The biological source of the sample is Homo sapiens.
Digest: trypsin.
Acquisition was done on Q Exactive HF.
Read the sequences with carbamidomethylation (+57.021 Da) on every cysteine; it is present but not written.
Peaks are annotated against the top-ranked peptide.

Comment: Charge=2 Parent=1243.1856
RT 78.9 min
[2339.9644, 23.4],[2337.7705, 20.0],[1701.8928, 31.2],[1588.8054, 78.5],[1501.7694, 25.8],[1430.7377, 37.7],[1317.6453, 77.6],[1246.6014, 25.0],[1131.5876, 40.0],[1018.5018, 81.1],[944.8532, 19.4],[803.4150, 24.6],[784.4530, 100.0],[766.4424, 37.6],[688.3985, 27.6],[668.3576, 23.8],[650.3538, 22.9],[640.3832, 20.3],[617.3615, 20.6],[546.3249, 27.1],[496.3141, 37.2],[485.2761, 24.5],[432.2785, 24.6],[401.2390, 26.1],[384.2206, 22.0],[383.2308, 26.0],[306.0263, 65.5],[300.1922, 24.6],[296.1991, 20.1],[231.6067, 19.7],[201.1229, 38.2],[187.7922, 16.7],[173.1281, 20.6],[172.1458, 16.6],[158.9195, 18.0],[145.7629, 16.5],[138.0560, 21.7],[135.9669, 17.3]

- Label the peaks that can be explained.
  432.28 y4; 546.32 y5; 617.36 y6; 688.40 y7; 803.42 y8; 1018.50 y10; 1131.59 y11; 1246.60 y12; 1317.65 y13; 1430.74 y14; 1501.77 y15; 1588.81 y16; 1701.89 y17; 201.12 b2; 300.19 b3; 401.24 b4; 784.45 b8; 383.23 b4-18; 496.31 b5-18; 668.36 b7-17; 766.44 b8-18; 173.13 a2; 384.22 int LGNV

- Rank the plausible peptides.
  SLVTLGNVISALADLSQDAANTLAK, 99%

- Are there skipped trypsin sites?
  None were missed.

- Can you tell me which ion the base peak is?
  The m/z 784.4530 peak is b8, meaning the first 8 residues (SLVTLGNV), charge 1+.

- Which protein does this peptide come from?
  Kinesin-like protein KIF16B (KIF16B, Q96L93), residues 278 to 302.

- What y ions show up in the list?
  y4, y5, y6, y7, y8, y10, y11, y12, y13, y14, y15, y16 and y17.